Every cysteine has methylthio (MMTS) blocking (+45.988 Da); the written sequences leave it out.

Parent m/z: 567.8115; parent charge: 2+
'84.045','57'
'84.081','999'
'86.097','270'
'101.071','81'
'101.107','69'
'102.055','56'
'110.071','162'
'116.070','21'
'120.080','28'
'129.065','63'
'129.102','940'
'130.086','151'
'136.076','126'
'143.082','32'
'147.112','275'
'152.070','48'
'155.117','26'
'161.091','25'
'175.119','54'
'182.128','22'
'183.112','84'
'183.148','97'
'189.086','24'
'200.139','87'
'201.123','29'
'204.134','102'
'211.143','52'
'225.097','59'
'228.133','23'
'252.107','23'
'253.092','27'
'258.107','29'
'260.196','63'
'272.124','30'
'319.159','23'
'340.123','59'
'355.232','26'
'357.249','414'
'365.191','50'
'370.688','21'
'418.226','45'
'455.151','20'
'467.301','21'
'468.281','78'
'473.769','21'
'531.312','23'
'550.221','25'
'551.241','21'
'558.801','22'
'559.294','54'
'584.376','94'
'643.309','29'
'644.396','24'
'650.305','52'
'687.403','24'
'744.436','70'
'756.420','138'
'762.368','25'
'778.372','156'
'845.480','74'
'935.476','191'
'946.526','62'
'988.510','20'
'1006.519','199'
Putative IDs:
* STW[+3.9949]SAIQPIK, probability 0.85
* other, probability 0.15
Modified residues: oxidation to kynurenine on W3; Calculated monoisotopic mass: 1133.6081 Da; Explained intensity: 61%; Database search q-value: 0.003; Protein match: Poly(A) RNA polymerase protein 2 (PAP2, P53632); Residues: 407-416; Neutral mass: 1133.608 Da; Residues whose order the peaks leave open: S1-T2, W3-I6
What each peak is: 84.081 = K-NH3 immonium, 129.102 = y1-H2O, 357.249 = y3, 147.112 = y1, 86.097 = L/I immonium, 778.372 = b7, 130.086 = y1-NH3, 101.071 = Q immonium, 468.281 = y4-NH3, 101.107 = K immonium, 260.196 = y2, 946.526 = y8, 84.045 = Q-NH3 immonium, 559.294 = precursor-NH3++, 650.305 = b6, 161.091 = a2, 189.086 = b2, 558.801 = precursor-H2O++, 473.769 = y8++, 988.510 = b9

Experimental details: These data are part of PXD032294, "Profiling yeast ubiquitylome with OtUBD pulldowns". Derived from Saccharomyces cerevisiae. Recorded for this sample: material: whole cell lysate, affinity pulldown eluate; medium: YPD; time: mid-exponential phase. Protein cleavage by trypsin. Acquisition was done on Q Exactive.